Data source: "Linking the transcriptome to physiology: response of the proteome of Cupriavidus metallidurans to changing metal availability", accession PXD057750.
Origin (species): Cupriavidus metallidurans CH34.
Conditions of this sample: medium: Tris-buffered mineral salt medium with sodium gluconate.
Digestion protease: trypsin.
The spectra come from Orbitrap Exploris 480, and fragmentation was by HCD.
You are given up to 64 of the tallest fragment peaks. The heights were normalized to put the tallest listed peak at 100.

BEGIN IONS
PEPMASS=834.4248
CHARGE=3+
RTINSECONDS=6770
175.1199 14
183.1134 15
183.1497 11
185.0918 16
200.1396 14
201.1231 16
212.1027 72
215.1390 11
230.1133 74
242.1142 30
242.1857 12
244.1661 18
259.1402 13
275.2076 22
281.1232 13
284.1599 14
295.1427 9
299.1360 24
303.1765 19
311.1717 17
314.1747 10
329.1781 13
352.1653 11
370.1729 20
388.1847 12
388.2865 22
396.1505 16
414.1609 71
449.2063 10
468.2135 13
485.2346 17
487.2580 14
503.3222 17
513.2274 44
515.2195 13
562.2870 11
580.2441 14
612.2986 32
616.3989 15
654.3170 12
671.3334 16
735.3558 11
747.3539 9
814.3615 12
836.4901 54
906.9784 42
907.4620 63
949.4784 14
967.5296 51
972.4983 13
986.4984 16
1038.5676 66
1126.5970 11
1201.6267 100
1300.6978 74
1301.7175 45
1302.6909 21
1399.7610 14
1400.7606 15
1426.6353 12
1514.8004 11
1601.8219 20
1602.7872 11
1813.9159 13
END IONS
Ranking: {"ASTQVTTPNSDVVYAMGYLDLKK": "firm, 99%"}
Modifications: none
Formula: C110H177N27O37S
Precursor mass error: +0.3 ppm
Explained intensity: 53%
Bond coverage: 15 of 22
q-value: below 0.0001
Source protein: DUF1254 domain-containing protein (Rmet_4999, Q1LDB5)
Protein positions: 99-121
Organism: Cupriavidus metallidurans
Neutral mass: 2500.253 Da
Stretches of unproven order: A1-Q4, P8-N9, G17-Y18
Matched peaks: {"b3-H2O": 242.1142, "y2": 275.2076, "internal-PNS-H2O": 281.1232, "internal-PNS": 299.1360, "b4-H2O": 370.1729, "b4": 388.1847, "y3": 388.2865, "internal-PNSD": 414.1609, "internal-GYLD": 449.2063, "b5": 487.2580, "y4": 503.3222, "internal-PNSDV": 513.2274, "internal-PNSDVV": 612.2986, "y5": 616.3989, "b7-H2O": 671.3334, "y7": 836.4901, "y16 2+": 906.9784, "y8": 967.5296, "y9": 1038.5676, "y10": 1201.6267, "y11": 1300.6978, "y12": 1399.7610, "y12 isotope": 1400.7606, "y13": 1514.8004, "y14": 1601.8219}